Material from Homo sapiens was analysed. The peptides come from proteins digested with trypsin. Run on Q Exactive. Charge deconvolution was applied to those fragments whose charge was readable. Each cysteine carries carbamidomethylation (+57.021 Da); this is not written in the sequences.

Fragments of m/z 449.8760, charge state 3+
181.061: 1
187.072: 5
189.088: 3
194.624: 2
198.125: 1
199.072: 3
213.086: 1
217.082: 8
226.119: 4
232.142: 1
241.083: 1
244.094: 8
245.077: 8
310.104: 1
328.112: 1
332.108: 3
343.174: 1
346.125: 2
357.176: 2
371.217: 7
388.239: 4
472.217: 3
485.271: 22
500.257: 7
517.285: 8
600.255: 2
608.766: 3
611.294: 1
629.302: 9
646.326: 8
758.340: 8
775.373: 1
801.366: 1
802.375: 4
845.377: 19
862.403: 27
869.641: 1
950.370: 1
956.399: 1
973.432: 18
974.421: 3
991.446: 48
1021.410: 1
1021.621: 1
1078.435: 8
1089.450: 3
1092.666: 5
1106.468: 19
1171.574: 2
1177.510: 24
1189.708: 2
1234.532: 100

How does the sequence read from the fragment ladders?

Precursor (3+) at m/z 449.8760: neutral mass 1346.606 Da.

Starting from water plus a proton (19.018), the y series reads from the C-terminus:
y ion 388.239: +369.221 = a gap (residues unknown)
y ion 517.285: +129.046 = E
y ion 646.326: +129.041 = E
y ion 775.373: +129.047 = E
y ion 862.403: +87.030 = S
y ion 991.446: +129.043 = E
y ion 1106.468: +115.022 = D
y ion 1177.510: +71.042 = A
y ion 1234.532: +57.022 = G
Taking the last y ion from MH+ leaves 113.08 = L/I

From these steps alone: LGADESEEE[369.221]. Any L could be I.

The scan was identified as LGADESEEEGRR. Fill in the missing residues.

GRR accounts for the 369.221 gap (calc. 369.224).
Whole peptide: calculated 1346.606 Da, measured 1346.606.

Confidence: high, 99%
Peak assignments: 187.072: internal AD, 189.088: internal ES-CO, 194.624: y3(2+), 199.072: internal ES-H2O, 217.082: internal ES, 244.094: internal GAD, 245.077: internal DE, 328.112: internal ESE-H2O, 332.108: internal DES, 343.174: internal EGR, 346.125: internal ESE, 357.176: b4, 371.217: y3-NH3, 388.239: y3, 472.217: internal EEGR, 500.257: y4-NH3, 517.285: y4, 608.766: y11-H2O(2+), 629.302: y5-NH3, 646.326: y5, 758.340: y6-NH3, 775.373: y6, 845.377: y7-NH3, 862.403: y7, 973.432: y8-H2O, 974.421: y8-NH3, 991.446: y8, 1089.450: y9-NH3, 1106.468: y9, 1177.510: y10, 1234.532: y11